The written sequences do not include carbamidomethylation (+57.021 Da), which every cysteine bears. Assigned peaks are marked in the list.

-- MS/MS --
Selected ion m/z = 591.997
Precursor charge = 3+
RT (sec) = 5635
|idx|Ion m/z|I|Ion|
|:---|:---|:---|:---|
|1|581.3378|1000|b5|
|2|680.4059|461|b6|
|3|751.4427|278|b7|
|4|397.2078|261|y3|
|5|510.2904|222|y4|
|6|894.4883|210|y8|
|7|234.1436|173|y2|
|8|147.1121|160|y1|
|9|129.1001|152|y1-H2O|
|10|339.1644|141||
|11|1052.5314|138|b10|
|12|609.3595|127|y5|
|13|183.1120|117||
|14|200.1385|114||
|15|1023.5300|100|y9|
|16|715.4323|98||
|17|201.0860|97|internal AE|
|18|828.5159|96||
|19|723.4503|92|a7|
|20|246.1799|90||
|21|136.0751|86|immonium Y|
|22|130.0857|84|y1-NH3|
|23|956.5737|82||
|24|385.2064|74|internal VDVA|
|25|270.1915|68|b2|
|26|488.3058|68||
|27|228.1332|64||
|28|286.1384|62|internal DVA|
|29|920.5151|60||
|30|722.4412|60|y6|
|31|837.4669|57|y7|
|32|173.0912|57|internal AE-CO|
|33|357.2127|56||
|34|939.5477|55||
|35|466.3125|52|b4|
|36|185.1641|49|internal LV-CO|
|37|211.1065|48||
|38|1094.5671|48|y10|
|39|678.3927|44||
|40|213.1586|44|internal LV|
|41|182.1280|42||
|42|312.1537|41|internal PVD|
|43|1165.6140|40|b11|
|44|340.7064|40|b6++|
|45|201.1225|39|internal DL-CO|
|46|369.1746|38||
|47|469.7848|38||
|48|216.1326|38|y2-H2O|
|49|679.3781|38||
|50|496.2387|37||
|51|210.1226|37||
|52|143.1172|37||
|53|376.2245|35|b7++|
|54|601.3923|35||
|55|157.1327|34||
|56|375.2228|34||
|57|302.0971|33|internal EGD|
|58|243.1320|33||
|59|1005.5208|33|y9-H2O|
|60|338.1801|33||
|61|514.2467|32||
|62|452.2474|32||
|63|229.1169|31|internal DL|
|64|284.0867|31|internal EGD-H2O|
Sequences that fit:
- RIPVDVAEGDLVIYSK: 99%
Modified residues: none
Chemical formula: C80H132N20O25
Monoisotopic mass: 1772.9672 Da
Matched intensity: 74%
Residues the ladder does not order: R1-I2, P3-V4
Probable co-eluting peptide: QVQLNILEVK (2+), giving b2 228.1332, y2 246.1799, y3 375.2228, y4 488.3058, y5 601.3923, y6 715.4323, y7 828.5159, y8 956.5737

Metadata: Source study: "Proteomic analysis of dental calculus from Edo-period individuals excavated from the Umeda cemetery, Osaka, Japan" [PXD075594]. Conditions of this sample: organism: Homo sapiens; material: dental calculus (archaeological). Digestion: trypsin. Spectra were acquired by HCD fragmentation; the instrument was Q Exactive Plus.